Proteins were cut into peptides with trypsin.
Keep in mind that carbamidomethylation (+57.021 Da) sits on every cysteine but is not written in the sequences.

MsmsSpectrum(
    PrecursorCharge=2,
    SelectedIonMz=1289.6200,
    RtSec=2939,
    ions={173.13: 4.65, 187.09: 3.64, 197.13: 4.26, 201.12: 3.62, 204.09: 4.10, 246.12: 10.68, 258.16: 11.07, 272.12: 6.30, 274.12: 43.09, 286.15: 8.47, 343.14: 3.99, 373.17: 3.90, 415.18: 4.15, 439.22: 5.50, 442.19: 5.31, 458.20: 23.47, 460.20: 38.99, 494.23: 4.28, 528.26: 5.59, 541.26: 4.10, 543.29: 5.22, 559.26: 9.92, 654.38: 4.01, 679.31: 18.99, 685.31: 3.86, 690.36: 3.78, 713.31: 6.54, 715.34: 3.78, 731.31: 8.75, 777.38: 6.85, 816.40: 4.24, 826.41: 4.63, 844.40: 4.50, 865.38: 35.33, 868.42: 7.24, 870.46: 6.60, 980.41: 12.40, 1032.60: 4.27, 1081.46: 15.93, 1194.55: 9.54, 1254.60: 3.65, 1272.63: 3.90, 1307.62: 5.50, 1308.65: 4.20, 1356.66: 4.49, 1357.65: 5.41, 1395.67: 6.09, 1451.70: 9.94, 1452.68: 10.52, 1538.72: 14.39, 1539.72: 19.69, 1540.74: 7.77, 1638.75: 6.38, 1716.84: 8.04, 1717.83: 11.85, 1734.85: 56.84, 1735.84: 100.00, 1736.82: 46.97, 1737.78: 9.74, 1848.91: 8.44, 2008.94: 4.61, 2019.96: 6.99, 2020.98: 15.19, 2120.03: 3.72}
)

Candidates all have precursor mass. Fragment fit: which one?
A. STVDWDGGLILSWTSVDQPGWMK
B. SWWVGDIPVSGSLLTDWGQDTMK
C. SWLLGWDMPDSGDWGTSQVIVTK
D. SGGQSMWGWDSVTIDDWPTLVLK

Select B (SWWVGDIPVSGSLLTDWGQDTMK). Matched b and y ion counts: 1 for A, 16 for B, 1 for C and 0 for D.

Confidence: almost certain, 99%
Assignments: [(494.23, "y4"), (679.31, "y6"), (865.38, "y7"), (980.41, "y8"), (1081.46, "y9"), (1194.55, "y10"), (1307.62, "y11"), (1451.70, "y13"), (1538.72, "y14"), (1734.85, "y16"), (2019.96, "y19"), (274.12, "b2"), (460.20, "b3"), (559.26, "b4"), (731.31, "b6"), (844.40, "b7"), (1716.84, "y16-H2O"), (1717.83, "y16-NH3"), (442.19, "b3-H2O"), (541.26, "b4-H2O"), (713.31, "b6-H2O"), (246.12, "a2"), (816.40, "a7"), (173.13, "int SL-CO"), (197.13, "int PV"), (201.12, "int SL"), (258.16, "int WV-CO"), (272.12, "int VGD"), (286.15, "int WV"), (373.17, "int WW"), (458.20, "int WVGD"), (1539.72, "y14 13C")]